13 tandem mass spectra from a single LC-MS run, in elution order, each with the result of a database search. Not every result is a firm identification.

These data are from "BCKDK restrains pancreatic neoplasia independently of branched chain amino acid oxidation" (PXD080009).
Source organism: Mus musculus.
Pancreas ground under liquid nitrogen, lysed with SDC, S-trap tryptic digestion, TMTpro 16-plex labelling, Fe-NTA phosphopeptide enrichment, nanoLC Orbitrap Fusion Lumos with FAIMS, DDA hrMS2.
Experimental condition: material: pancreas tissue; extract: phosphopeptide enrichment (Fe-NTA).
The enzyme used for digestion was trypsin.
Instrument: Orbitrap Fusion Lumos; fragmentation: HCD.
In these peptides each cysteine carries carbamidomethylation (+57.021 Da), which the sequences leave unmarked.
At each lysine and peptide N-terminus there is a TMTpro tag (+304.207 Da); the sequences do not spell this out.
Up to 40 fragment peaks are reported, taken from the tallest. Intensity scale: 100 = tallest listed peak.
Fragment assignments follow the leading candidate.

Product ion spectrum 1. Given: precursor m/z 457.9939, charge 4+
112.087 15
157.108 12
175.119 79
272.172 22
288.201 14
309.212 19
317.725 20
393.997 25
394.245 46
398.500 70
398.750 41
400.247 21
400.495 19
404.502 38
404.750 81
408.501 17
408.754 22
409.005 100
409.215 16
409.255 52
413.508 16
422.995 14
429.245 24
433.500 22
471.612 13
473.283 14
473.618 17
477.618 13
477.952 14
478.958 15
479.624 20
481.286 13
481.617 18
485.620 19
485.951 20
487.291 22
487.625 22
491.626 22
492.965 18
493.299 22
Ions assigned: none made
Possible peptides: unknown

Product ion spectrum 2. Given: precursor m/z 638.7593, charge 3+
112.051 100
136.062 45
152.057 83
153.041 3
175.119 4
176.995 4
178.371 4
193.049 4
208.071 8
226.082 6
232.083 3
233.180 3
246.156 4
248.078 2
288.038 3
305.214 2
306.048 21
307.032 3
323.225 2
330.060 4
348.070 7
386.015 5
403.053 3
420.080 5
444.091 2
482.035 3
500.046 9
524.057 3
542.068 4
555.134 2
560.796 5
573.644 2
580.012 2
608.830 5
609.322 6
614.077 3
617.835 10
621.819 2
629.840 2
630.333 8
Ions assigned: none made
Possible peptides: none found

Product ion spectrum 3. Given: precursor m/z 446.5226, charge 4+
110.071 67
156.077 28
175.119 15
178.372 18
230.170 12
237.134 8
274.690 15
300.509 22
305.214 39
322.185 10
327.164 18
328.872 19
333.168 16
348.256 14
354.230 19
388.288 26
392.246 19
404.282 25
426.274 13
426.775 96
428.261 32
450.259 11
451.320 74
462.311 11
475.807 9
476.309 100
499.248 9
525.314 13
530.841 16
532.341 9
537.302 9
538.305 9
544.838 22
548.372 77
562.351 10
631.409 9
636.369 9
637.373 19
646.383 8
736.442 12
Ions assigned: 451.320 is y1 +K | 548.372 is y2 +P | 274.690 is y2++ | 426.775 is b2++ +KD | 476.309 is b3++ +V | 544.838 is b4++ +H | 631.409 is y3-CH4SO | 237.134 is int. VH | 110.071 is imm H | 305.214 is tag ion
Possible peptides:
1) KDVHM(+15.99)PK (0.75)
2) something else (0.25)

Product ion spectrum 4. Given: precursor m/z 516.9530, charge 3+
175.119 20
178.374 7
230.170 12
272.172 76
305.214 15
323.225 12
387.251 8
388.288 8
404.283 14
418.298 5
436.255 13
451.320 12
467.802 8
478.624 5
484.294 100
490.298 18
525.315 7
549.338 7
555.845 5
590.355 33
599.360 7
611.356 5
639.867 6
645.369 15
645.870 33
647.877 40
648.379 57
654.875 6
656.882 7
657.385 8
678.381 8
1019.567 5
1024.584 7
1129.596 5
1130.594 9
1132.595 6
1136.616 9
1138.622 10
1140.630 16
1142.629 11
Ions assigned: 175.119 is y1 +R | 272.172 is y2 +P | 436.255 is b1 +M | 549.338 is b2 +L | 678.381 is b3 +E | 555.845 is b4++ +K | 387.251 is y4-H3PO4++ | 590.355 is b5-H3PO4++ | 484.294 is prec-H3PO4+++ | 305.214 is tag ion
Possible peptides:
1) MLEKS(+79.97)PR (0.90)
Modifications: phosphorylation on S5; Elemental formula: C52[13C]14H116N13[15N]4O20PS; Precursor error: -1.3 ppm; Intensity explained: 44%; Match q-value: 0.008; Protein: Pyridoxal-dependent decarboxylase domain-containing protein 1 (Pdxdc1, Q99K01); Position in protein: 26-32; Protein's organism: Mus musculus

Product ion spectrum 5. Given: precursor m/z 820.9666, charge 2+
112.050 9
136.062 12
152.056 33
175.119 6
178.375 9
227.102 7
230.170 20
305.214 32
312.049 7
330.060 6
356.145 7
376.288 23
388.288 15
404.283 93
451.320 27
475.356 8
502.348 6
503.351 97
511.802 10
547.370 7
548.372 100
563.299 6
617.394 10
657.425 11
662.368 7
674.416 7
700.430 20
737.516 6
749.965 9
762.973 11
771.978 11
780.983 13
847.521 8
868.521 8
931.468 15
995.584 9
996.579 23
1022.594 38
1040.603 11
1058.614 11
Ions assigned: 451.320 is y1 +K | 548.372 is y2 +P | 404.283 is b1 +V | 503.351 is b2 +V | 657.425 is b4 +PG | 617.394 is y3-H3PO4 | 1040.603 is y8-H3PO4 | 995.584 is b8-H3PO4 | 376.288 is a1 | 475.356 is a2 | 771.978 is prec-H3PO4++ | 305.214 is tag ion
Possible peptides:
1) VVPGPATS(+79.97)PK (0.80)
2) something else (0.20)

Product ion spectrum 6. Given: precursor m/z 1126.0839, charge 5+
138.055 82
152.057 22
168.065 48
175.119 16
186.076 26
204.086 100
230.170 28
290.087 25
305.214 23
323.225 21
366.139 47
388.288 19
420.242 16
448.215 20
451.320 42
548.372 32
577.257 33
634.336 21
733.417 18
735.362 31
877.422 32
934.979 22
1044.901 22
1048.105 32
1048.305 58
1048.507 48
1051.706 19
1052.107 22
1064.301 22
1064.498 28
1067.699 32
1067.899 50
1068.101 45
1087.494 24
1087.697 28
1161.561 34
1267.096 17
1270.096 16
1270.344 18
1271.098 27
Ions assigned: none made
Possible peptides: none found

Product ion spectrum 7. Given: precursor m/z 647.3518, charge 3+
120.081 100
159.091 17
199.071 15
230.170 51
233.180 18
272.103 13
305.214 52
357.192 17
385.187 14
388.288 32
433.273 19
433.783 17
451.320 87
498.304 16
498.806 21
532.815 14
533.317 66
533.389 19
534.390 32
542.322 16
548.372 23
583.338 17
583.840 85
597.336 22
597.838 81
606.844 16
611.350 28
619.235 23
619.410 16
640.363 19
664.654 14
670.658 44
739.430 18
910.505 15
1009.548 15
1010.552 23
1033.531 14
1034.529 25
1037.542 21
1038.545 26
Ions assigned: 451.320 is y1 +K | 611.350 is y2 +C | 640.363 is b3 +TSF | 739.430 is b4 +V | 120.081 is imm F | 305.214 is tag ion
Possible peptides:
1) TSFVNFTDICK (0.55)
2) something else (0.45)

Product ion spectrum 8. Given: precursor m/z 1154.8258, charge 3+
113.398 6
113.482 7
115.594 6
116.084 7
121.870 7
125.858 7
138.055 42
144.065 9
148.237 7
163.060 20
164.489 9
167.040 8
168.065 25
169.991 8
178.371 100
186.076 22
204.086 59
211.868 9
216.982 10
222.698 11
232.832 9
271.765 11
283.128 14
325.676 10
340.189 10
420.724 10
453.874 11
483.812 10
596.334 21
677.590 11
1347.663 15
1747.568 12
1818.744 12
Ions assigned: none made
Possible peptides: unknown

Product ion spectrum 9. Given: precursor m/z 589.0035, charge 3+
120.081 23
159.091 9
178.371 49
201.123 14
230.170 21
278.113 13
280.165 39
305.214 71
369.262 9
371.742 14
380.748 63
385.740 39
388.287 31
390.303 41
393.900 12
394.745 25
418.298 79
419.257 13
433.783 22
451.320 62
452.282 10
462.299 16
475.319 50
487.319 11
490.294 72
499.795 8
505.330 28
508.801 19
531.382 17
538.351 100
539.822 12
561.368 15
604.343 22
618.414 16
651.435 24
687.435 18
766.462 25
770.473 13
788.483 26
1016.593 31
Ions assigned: 451.320 is y1 +K | 538.351 is y2 +S | 651.435 is y3 +L | 766.462 is y4 +D | 418.298 is b1 +I | 505.330 is b2 +S | 618.414 is b3 +L | 487.319 is b2-H2O | 687.435 is b4-H3PO4 | 788.483 is b5-H3PO4 | 1016.593 is b7-H3PO4 | 390.303 is a1 | 305.214 is tag ion
Possible peptides:
1) ISLS(+79.97)TLDLSK (0.85)
2) ISLST(+79.97)LDLSK (0.10)
Positional isomers that this scan does not fully resolve.
Modifications: phosphorylation on S4; Elemental formula: C63[13C]14H136N13[15N]4O26P; Precursor error: -2.5 ppm; Intensity explained: 45%; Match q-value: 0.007; Protein: Ubiquinone biosynthesis protein COQ4 homolog, mitochondrial (Coq4, Q8BGB8); Position in protein: 106-115; Protein's organism: Mus musculus

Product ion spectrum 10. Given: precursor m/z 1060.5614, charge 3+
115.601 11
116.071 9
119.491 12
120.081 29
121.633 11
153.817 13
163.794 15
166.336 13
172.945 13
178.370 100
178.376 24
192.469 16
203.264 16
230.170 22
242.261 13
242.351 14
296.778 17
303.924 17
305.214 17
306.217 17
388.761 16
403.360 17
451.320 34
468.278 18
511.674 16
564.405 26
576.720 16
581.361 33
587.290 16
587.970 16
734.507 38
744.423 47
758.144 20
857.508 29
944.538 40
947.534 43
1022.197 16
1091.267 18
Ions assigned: none made
Possible peptides: unassigned

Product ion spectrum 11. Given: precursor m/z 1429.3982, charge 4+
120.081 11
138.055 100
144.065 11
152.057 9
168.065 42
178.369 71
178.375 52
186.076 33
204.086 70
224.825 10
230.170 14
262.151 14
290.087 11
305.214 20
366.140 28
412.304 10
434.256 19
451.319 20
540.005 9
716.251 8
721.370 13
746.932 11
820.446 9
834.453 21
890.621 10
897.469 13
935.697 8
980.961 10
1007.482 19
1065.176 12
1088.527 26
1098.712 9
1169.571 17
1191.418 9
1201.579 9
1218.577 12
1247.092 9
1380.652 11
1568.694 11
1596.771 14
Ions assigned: none made
Possible peptides: no peptide assigned

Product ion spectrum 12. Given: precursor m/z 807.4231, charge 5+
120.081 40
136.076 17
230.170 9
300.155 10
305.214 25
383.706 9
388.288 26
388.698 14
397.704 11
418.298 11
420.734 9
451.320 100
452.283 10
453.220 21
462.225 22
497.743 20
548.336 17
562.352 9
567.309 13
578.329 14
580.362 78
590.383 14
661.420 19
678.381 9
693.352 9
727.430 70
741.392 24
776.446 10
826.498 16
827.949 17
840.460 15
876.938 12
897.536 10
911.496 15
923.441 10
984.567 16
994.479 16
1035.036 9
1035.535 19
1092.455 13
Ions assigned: none made
Possible peptides: none found

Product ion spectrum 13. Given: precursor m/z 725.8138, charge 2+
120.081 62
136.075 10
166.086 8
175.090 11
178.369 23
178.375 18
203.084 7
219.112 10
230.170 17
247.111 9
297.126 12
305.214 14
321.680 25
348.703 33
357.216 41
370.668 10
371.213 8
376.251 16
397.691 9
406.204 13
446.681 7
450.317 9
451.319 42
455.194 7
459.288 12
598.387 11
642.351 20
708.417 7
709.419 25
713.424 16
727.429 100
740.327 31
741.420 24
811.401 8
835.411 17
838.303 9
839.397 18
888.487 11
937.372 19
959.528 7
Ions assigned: none made
Possible peptides: not identified